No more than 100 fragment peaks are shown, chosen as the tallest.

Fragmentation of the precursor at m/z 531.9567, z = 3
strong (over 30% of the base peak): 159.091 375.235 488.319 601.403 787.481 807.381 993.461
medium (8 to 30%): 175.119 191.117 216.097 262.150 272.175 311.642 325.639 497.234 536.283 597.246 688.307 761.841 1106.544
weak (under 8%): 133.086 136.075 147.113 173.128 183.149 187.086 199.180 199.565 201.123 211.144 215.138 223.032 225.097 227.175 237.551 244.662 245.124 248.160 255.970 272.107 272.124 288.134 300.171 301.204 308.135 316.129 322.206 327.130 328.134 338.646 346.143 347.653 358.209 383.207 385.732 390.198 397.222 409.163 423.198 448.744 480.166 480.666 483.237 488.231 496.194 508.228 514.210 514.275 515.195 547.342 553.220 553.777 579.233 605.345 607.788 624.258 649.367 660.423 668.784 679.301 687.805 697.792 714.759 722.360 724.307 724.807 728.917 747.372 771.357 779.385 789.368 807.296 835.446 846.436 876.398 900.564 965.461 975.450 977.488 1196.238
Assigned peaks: y1 +R = 175.119, y2 +S = 262.150, y3 +L = 375.235, y4 +L = 488.319, y4^2 = 244.662, y5 +L = 601.403, y5^2 = 301.204, y6 +W = 787.481, y7 +L = 900.564, b2 +C(+71.04)P = 272.107, b3 +H = 409.163, b4 +S = 496.194, b5 +T = 597.246, b6^2 +P = 347.653, b7 +L = 807.381, b8 +W = 993.461, b8^2 = 497.234, b9 +L = 1106.544, b9^2 = 553.777, y2-NH3 = 245.124, y3-NH3 = 358.209, y6-NH3^2 = 385.732, b5-H2O = 579.233, b6-H2O^2 = 338.646, b7-H2O = 789.368, b8-H2O = 975.450, b8-H2O^2 = 488.231, a7 = 779.385, a8 = 965.461, internal LS-CO = 173.128, internal PL-CO = 183.149, internal LL-CO = 199.180, internal LS = 201.123, internal PL = 211.144, internal HS = 225.097, internal LL = 227.175, internal LW-CO = 272.175, internal LW = 300.171, internal PLW = 397.222, internal PHST = 423.198, imm. W = 159.091
ID: C(+71.04)PHSTPLWLLLSR
Assignment confidence: more likely than not
Measured neutral mass: 1592.848 Da

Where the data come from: The sample analysed here came from Homo sapiens. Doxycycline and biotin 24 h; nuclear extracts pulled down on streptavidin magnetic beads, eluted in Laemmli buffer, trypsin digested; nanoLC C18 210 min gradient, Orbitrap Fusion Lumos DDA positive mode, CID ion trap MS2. Sample conditions: strain: JVM2; material: nuclear protein extract; genotype: BioID2-SOX11 fusion; treatment: doxycycline 0.1 ug/mL and biotin 50 uM; time: 24 h; extract: streptavidin pull-down of biotinylated proteins. Peptides were generated by digestion with trypsin. Fragmentation by HCD; spectra measured on Orbitrap Fusion Lumos.